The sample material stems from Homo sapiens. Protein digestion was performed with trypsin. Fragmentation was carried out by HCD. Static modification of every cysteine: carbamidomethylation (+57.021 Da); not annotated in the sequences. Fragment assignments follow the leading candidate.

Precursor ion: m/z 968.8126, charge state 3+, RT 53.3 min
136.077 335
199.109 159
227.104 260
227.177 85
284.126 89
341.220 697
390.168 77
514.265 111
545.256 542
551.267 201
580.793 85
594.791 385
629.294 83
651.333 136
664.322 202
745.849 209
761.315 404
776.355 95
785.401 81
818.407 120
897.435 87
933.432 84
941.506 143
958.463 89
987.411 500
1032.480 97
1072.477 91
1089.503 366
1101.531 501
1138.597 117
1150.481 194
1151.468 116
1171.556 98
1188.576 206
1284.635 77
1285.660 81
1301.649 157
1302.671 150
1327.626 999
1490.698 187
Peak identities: 341.220 y3 +PPK; 818.407 y7; 933.432 y8 +D; 1101.531 y10 +PA; 551.267 y10^2; 1327.626 y12 +PE; 664.322 y12^2; 1490.698 y13 +Y; 745.849 y13^2; 514.265 b5; 629.294 b6 +D; 776.355 b7 +F; 1032.480 b10 +GAQ; 1089.503 b11 +G; 1188.576 b12 +V; 1301.649 b13 +L; 1072.477 b11-17; 1171.556 b12-17; 1284.635 b13-17; 199.109 int(PE-28); 227.104 int(PE); 227.177 int(LI); 284.126 int(PAD); 390.168 int(YPE); 136.077 imm Y
Proposed sequence: VTNAQDFGAQGVLIYPEPADFSQDPPK - very strong
Theoretical neutral mass: 2903.3978 Da; Precursor error: +6.3 ppm; Intensity explained: 64%; Protein: Transferrin receptor protein 2 (TFR2, Q9UP52); Protein positions: 284-310; Neutral mass: 2903.416 Da